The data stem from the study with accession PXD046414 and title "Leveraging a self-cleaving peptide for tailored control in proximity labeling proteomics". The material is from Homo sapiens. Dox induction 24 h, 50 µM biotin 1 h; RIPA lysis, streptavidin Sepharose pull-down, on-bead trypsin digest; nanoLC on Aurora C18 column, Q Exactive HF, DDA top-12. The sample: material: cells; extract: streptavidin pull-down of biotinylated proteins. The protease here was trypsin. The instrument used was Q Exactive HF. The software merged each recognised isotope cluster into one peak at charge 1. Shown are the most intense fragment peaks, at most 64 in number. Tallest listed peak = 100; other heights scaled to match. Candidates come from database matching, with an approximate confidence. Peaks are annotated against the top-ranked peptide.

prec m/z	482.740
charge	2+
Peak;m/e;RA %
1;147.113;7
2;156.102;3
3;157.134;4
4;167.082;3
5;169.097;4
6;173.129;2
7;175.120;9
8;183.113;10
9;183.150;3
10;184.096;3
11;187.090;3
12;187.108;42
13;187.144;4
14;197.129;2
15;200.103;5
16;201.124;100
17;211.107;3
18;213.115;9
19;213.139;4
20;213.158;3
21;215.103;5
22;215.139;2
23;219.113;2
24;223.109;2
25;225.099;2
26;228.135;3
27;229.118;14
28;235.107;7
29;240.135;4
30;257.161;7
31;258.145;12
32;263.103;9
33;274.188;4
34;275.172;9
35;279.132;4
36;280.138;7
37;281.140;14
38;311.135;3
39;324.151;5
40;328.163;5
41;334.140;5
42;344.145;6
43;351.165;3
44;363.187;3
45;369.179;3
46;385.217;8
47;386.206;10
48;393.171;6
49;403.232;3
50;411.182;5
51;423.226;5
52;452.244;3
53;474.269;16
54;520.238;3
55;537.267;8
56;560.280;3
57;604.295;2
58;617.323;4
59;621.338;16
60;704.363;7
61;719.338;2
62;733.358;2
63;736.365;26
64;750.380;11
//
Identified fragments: y1 (147.113); internal-AQ (200.103); a2 (201.124); b2-H2O (211.107); internal-FA (219.113); b2 (229.118); internal-DF-CO (235.107); y2-H2O (257.161); y2-NH3 (258.145); internal-DF (263.103); y2 (275.172); internal-AQQ (328.163); internal-DFA (334.140); b3 (344.145); y3-H2O (385.217); y3-NH3 (386.206); y3 (403.232); y4 (474.269); y5 (621.338); y6-NH3 (719.338); y6 (736.365)
Match: DLDFAQQK - 99%
Modified residues: none; Molecular formula: C42H65N11O15; Calculated monoisotopic mass: 963.4662 Da; Neutral mass: 963.465 Da; Order not shown by the fragments: D1-L2